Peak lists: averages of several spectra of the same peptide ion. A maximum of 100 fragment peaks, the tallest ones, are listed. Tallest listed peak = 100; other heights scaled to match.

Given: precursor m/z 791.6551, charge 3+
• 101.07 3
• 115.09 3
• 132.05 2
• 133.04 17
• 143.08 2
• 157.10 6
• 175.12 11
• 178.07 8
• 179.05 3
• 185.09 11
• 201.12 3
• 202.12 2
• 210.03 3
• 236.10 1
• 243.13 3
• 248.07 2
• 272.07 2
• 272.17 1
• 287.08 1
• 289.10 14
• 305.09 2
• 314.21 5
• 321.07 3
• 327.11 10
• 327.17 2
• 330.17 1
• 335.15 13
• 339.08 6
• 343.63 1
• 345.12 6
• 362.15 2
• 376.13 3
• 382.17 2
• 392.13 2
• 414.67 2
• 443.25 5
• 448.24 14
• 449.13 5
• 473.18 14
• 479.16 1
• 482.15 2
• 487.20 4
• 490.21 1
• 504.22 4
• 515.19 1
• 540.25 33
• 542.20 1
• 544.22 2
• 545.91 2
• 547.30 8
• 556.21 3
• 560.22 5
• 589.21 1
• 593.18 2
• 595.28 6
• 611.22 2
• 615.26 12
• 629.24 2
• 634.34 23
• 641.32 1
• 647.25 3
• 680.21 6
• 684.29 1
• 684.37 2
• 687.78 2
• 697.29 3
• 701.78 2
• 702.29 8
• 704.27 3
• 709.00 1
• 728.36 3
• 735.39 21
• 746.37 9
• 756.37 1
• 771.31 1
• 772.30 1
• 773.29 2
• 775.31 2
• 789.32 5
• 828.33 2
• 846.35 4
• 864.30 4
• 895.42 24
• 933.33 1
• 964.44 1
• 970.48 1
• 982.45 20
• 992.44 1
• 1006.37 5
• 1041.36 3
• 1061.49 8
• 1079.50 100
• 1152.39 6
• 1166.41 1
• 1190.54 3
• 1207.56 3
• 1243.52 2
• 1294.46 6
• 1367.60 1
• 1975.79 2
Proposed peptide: AAPSC(+57.02)QSSGC(+57.02)C(+57.02)QPSC(+57.02)TSVLC(+57.02)R (prob. 99%)
Chemical formula: C89H149N31O35S5
Theoretical neutral mass: 2371.9436 Da
Backbone bonds with an ion: 18 of 20
Interpreted peaks:
- 101.07: imm(Q)
- 115.09: a2
- 133.04: imm(C(cam))
- 143.08: b2
- 157.10: int. PS-CO
- 175.12: y1
- 185.09: int. PS
- 248.07: int. SC(+57.02)
- 287.08: int. SGC(+57.02)-H2O
- 289.10: int. C(+57.02)Q
- 305.09: int. SGC(+57.02)
- 321.07: int. C(+57.02)C(+57.02)
- 327.11: int. PSC(+57.02)-H2O
- 327.17: b4
- 335.15: y2
- 345.12: int. PSC(+57.02)
- 376.13: int. SC(+57.02)Q
- 392.13: int. SSGC(+57.02)
- 448.24: y3
- 449.13: int. C(+57.02)C(+57.02)Q
- 473.18: int. PSC(+57.02)Q
- 487.20: b5
- 540.25: y9 2+
- 547.30: y4
- 560.22: int. PSC(+57.02)QS
- 595.28: y10-H2O 2+
- 615.26: b6
- 634.34: y5
- 647.25: int. PSC(+57.02)QSS
- 702.29: b7
- 735.39: y6
- 771.31: b8-H2O
- 772.30: b8-NH3
- 789.32: b8
- 828.33: b9-H2O
- 846.35: b9
- 895.42: y7
- 964.44: y8-H2O
- 982.45: y8
- 1006.37: b10
- 1061.49: y9-H2O
- 1079.50: y9
- 1166.41: b11
- 1190.54: y10-NH3
- 1207.56: y10
- 1294.46: b12
- 1367.60: y11

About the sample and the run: The sample is from Homo sapiens. Fragmentation was carried out by HCD.